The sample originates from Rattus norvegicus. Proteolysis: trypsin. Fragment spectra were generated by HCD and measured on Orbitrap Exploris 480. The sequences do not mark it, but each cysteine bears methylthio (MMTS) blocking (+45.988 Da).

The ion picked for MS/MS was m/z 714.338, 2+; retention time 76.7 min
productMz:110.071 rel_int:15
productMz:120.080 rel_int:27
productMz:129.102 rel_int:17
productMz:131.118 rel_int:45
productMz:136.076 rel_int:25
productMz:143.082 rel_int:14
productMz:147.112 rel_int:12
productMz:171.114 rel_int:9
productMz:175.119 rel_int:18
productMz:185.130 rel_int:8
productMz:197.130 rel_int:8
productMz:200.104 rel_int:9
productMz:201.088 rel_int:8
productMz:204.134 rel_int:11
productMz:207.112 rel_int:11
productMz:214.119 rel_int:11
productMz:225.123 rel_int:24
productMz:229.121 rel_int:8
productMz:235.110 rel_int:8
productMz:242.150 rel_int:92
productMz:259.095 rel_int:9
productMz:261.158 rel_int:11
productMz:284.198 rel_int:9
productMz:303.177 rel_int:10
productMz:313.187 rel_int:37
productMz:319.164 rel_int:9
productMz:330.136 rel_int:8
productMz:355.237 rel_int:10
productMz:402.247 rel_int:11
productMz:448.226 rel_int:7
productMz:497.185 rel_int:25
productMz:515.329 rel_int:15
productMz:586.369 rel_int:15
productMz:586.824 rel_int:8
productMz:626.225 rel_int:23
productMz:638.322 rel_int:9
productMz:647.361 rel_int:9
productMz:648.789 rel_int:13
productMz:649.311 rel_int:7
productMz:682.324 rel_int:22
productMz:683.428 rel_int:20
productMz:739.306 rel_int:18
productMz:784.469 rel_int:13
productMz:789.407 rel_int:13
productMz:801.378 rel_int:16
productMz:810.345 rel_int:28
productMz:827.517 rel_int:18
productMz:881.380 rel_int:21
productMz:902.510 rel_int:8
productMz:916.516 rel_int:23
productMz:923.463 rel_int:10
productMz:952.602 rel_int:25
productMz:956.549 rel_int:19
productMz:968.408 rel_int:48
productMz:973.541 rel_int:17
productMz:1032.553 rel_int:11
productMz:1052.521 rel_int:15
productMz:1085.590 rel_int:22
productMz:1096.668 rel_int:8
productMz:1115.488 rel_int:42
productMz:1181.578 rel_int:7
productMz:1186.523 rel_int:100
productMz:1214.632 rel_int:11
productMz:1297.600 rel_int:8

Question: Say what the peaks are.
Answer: 147.112 y1+, 261.158 y2+, 497.185 y4+, 626.225 y5+, 739.306 y6+, 810.345 y7+, 881.380 y8+, 968.408 y9+, 1115.488 y10+, 1186.523 y11+, 242.150 b2+, 313.187 b3+, 129.102 y1-H2O+, 648.789 y12-H2O++, 225.123 b2-NH3+, 143.082 int(AA), 185.130 int(AI), 200.104 int(QA), 120.080 F immonium

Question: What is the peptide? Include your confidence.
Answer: LQAFSAAIESCNK [0.99]

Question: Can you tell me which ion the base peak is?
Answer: m/z 1186.523 represents y11+, namely the last 11 residues (AFSAAIESCNK), charge 1+.

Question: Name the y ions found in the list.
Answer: y1, y2, y4, y5, y6, y7, y8, y9, y10 and y11.

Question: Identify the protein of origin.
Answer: Peptidyl-prolyl cis-trans isomerase FKBP4 (Fkbp4, Q9QVC8), residues 332 to 344.